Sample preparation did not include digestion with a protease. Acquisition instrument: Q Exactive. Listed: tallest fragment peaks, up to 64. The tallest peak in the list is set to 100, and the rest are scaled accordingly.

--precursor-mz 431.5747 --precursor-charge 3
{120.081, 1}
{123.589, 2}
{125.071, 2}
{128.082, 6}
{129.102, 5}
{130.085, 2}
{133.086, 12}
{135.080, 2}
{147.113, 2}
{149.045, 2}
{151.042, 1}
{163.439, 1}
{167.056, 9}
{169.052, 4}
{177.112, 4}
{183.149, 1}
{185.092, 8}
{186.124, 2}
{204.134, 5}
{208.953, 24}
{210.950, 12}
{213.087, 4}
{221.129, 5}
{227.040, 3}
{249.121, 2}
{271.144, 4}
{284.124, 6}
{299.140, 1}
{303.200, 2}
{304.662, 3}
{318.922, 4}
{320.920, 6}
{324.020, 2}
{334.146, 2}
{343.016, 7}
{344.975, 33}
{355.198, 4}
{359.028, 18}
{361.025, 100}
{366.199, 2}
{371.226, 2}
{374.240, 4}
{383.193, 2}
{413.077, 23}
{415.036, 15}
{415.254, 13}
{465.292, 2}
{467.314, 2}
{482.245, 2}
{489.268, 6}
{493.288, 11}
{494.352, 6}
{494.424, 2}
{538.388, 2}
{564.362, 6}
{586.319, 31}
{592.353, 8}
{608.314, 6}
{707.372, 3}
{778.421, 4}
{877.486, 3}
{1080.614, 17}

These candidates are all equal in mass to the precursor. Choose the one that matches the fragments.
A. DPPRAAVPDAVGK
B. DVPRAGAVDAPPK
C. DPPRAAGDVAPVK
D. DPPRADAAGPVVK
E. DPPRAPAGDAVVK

Which one? A, DPPRAAVPDAVGK.

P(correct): 0.99
Assigned peaks: y1-18 at 129.102; y1-17 at 130.085; y1 at 147.113; a2 at 185.092; y2-18 at 186.124; y2 at 204.134; b2 at 213.087; y3 at 303.200; b6^2+ at 304.662; y4 at 374.240; y5 at 489.268; y6 at 586.319; b6 at 608.314; y11 at 1080.614